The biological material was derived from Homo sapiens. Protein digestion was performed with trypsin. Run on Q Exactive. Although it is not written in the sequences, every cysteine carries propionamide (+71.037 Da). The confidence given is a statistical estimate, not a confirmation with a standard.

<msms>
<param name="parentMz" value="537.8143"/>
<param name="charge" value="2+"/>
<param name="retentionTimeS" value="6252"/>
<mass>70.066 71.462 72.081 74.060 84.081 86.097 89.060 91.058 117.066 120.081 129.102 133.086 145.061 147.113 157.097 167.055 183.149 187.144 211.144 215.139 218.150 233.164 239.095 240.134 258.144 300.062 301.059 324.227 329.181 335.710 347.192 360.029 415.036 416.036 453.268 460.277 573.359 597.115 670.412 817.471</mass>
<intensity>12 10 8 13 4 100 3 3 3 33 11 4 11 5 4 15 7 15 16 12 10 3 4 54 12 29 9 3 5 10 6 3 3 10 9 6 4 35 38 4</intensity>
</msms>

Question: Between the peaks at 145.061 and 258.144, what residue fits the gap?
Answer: The gap amounts to 113.083; the matching residue is leucine or isoleucine (L/I) at residue mass 113.084.

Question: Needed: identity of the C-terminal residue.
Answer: Lysine (K)

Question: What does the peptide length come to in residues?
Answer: 9 residues in total.

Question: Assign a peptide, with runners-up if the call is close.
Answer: (+43.01)-TLFPLIEAK
Confidence: 0.90

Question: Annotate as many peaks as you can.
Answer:
ion	m/z
y(1)	147.113
y(2)	218.150
y(3)	347.192
y(4)	460.277
y(5)	573.359
y(6)	670.412
y(6) 2+	335.710
b(1)	145.061
b(2)	258.144
y(1)-H2O	129.102
y(3)-H2O	329.181
b(2)-H2O	240.134
a(1)	117.066
internal PL-CO	183.149
internal PL	211.144
internal PLI	324.227
internal PLIE	453.268
P immonium	70.066
T immonium	74.060
K-NH3 immonium	84.081
L/I immonium	86.097
F immonium	120.081